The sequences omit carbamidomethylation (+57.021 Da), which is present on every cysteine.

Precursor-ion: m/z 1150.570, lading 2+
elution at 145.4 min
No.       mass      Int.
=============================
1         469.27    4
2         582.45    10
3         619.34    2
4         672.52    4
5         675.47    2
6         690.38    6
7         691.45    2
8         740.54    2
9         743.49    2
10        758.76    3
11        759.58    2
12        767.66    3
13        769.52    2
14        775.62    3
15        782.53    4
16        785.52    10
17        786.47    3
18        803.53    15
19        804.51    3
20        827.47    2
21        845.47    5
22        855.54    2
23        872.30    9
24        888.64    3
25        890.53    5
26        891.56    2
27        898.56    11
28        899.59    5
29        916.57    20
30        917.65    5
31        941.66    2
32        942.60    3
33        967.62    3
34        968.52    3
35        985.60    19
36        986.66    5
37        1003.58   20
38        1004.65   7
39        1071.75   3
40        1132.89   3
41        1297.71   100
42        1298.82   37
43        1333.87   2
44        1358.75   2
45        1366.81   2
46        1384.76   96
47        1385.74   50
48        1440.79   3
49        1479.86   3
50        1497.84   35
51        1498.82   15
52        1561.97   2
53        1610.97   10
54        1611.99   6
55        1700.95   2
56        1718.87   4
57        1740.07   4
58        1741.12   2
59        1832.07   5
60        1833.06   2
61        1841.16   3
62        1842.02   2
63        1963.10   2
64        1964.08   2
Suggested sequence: AGLAFTEILSPEECSILMYR, secure
Calculated mass: 2299.1228 Da; Explained intensity: 87%; Cleavages seen: 11 of 19; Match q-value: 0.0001; Protein match: 5-dehydro-2-deoxygluconokinase (iolC, P42414); Protein positions: 98-117; Species: Bacillus subtilis; Order taken from the database: A1-T6, P11-E12, S15-I16, Y19-R20
Identified fragments:
469.27: y3
582.45: y4
672.52: b7-H2O
690.38: b7
691.45: b7 iso1
775.62: a8
782.53: y6
785.52: b8-H2O
803.53: b8
804.51: b8 iso1
888.64: a9
898.56: b9-H2O
916.57: b9
917.65: b9 iso1
942.60: y7
985.60: b10-H2O or y16-H2O++
1003.58: b10
1004.65: b10 iso1
1071.75: y8
1297.71: y10
1298.82: y10 iso1
1358.75: b13
1366.81: y11-H2O
1384.76: y11
1385.74: y11 iso1
1479.86: y12-H2O
1497.84: y12
1498.82: y12 iso1
1610.97: y13
1611.99: y13 iso1
1700.95: b16-H2O
1718.87: b16
1740.07: y14
1741.12: y14 iso1
1832.07: b17
1833.06: b17 iso1
1963.10: b18
1964.08: b18 iso1

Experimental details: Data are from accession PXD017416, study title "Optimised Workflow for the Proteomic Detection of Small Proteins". Taxon: Bacillus subtilis subsp. subtilis str. 168. Sample conditions: strain: 168 trp+; material: cells; extract: trypsin digest; method: LTQ Orbitrap Elite, CID. Proteins were proteolysed with trypsin. Peptides were fragmented with CID. Fragment m/z values are accurate only to about 0.5.